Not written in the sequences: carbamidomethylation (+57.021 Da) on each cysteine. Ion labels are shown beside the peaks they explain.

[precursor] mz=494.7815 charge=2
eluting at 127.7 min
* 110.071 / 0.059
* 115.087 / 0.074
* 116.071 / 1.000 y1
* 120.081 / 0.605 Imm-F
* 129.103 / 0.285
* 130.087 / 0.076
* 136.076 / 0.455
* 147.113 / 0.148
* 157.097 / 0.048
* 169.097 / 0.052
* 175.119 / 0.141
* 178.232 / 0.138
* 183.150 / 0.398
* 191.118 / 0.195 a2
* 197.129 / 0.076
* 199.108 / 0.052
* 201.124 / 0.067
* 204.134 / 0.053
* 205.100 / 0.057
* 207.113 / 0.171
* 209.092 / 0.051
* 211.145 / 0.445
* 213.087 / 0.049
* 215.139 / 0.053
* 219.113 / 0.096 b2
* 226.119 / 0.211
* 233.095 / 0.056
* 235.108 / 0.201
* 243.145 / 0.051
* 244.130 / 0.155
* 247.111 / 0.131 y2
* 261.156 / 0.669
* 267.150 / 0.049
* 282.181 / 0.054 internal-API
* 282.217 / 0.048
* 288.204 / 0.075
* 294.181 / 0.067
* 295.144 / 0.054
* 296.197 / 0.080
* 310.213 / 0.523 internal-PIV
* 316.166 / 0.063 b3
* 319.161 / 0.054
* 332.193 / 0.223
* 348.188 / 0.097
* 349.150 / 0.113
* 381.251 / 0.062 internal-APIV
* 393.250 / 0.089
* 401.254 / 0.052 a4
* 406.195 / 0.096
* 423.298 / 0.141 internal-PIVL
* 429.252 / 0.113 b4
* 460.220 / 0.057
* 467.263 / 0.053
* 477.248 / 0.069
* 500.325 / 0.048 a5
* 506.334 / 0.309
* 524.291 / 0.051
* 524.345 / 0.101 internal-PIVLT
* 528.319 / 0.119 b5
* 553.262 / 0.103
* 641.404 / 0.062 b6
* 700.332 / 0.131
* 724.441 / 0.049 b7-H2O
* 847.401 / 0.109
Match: FAPIVLTMP
Confidence: very strong
Formula: C48H77N9O11S
Monoisotopic mass: 987.5463 Da
Precursor error: +2.1 ppm
Explained intensity: 35%
Protein match: Cartilage intermediate layer protein 1 (CILP, O75339)
Species: Homo sapiens
Specificity: one end was not made by the enzyme
Residues whose order the peaks leave open: F1-A2

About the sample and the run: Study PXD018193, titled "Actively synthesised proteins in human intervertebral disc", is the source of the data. Organism(s): Homo sapiens. Experimental condition: material: nucleus pulposus; treatment: ex vivo explant culture with heavy arginine and lysine in hypoxia (1% oxygen); time: 7 days; medium: arginine- and lysine-free alpha-MEM with 10% dialysed FBS, Arg6 and Lys4. Protein cleavage by trypsin. Peptides were fragmented with HCD and the spectra were recorded on Orbitrap Fusion Lumos.